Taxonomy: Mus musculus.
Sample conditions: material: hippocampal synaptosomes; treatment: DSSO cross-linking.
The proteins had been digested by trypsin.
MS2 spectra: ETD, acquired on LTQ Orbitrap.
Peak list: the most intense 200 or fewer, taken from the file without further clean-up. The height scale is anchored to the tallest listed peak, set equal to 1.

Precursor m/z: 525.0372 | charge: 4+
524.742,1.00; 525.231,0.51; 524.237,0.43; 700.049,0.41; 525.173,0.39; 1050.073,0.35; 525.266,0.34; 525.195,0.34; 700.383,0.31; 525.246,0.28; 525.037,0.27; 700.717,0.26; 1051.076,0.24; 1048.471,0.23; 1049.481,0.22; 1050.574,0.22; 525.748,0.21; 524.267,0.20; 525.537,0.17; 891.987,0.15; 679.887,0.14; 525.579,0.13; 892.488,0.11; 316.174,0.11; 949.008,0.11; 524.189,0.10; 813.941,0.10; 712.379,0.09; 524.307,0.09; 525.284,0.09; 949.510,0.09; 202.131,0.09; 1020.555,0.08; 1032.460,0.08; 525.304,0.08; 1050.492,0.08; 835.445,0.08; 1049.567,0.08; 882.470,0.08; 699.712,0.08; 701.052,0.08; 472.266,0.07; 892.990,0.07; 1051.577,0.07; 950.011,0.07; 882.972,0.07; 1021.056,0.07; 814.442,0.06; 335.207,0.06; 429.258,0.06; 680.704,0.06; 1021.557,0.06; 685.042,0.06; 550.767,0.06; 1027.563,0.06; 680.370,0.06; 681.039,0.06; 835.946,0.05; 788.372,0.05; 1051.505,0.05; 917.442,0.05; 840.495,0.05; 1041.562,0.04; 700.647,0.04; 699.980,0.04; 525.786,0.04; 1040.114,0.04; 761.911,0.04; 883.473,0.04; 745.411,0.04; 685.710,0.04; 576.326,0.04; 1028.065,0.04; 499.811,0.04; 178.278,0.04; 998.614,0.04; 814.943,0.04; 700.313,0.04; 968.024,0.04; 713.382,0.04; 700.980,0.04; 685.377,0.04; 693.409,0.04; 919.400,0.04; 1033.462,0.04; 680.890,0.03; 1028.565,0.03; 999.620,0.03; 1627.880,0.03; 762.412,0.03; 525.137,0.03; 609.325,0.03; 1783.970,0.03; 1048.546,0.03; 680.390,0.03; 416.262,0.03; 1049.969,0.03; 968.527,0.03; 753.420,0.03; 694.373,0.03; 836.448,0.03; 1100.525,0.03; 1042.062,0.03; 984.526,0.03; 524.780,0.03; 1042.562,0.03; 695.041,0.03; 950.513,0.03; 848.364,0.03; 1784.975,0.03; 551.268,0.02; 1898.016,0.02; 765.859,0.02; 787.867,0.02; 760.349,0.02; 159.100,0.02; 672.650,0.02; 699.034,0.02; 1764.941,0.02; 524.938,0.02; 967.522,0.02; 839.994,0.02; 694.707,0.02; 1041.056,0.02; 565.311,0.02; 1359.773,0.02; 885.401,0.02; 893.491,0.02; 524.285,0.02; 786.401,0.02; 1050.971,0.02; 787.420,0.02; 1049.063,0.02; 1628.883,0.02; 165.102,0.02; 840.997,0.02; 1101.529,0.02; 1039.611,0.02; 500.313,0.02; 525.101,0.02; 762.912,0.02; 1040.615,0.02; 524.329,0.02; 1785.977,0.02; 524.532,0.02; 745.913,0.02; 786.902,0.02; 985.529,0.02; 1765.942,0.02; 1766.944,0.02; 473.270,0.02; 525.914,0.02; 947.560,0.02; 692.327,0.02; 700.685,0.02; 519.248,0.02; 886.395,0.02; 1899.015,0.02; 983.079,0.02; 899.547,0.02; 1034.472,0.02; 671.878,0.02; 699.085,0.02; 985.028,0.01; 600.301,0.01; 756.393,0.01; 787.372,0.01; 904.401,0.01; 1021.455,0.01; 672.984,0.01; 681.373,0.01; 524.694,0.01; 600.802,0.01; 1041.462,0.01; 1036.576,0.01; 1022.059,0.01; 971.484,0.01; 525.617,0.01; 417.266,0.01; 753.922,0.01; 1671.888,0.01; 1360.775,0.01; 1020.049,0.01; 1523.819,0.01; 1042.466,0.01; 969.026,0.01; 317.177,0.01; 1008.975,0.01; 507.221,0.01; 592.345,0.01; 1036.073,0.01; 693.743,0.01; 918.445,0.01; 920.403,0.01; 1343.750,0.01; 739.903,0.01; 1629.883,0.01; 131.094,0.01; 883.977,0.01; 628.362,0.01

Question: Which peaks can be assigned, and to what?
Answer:
ion	m/z
y5+	592.345
z1+	131.094
z2+	202.131
z3+	316.174
z4+	429.258
z5+	576.326
z8+	899.547
z9+	998.614
z9++	499.811
z11++	628.362
z12++	671.878
z13++	745.411
z14++	813.941
z15++	882.470
z17++	967.522
c1+	165.102
c3+	335.207
c4+	472.266
c5+	609.325
c6+	756.393
c8+	971.484
c9+	1100.525
c9++	550.767
c10++	600.301
c13++	761.911
c14++	835.445
c15++	891.987
c16++	949.008
c17++	984.526
z9+H+	999.620
z12+H+	1343.750
z14+H+	1627.880
z15+H+	1764.941
precursor++++	525.037
precursor+++	699.712
precursor++	1049.063
z3+ iso1	317.177
c4+ iso1	473.270
z9++ iso1	500.313
c9++ iso1	551.268
c10++ iso1	600.802
z13++ iso1	745.913
c13++ iso1	762.412
c13++ iso2	762.912
z14++ iso1	814.442
z14++ iso2	814.943
c14++ iso1	835.946
c14++ iso2	836.448
z15++ iso1	882.972
z15++ iso2	883.473
z15++ iso3	883.977
c15++ iso1	892.488
c15++ iso2	892.990
c15++ iso3	893.491
c16++ iso1	949.510
c16++ iso2	950.011
c16++ iso3	950.513
z17++ iso1	968.024
z17++ iso2	968.527
z17++ iso3	969.026
c17++ iso1	985.028
c17++ iso2	985.529
c9+ iso1	1101.529
z14+H+ iso1	1628.883
z14+H+ iso2	1629.883
z15+H+ iso1	1765.942
z15+H+ iso2	1766.944

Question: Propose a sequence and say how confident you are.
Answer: FAVHHFSQEVLPIFLNAK, probability 0.99